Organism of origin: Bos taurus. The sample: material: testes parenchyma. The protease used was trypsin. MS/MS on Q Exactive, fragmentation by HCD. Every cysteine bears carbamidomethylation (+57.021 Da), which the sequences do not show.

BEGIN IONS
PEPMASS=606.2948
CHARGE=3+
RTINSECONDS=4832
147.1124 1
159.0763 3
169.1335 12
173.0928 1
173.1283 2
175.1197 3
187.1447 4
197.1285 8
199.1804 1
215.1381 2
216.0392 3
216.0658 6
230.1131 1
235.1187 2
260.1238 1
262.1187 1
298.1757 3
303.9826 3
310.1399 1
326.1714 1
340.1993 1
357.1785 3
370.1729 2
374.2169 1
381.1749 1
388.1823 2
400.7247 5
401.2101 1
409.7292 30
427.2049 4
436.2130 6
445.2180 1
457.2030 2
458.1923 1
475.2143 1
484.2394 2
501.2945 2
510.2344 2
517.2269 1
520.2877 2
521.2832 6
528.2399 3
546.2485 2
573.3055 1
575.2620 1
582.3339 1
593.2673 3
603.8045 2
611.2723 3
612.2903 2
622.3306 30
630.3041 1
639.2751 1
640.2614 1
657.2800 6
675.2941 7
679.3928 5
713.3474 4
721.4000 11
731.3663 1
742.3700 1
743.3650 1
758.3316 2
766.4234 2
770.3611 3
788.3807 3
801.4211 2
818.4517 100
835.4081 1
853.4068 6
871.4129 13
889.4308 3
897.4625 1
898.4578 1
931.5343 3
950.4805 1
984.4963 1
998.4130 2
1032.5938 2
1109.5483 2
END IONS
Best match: PHTTSSPPDMSPFFLR, strong
PTMs: none
Calculated monoisotopic mass: 1815.8614 Da
Precursor mass error: +0.6 ppm
Matched intensity: 8%
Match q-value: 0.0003
Residues the ladder does not order: P1-H2, T3-S6, P8-D9, F13-L15
Peak annotations: 175.12 y1, 235.12 b2, 340.20 y5^2, 517.23 b10-H2O^2, 582.33 y4, 593.27 b6-H2O, 603.80 y10^2, 611.27 b6, 679.39 y5, 766.42 y6, 897.46 y7, 898.46 y7 M+1, 1109.55 y9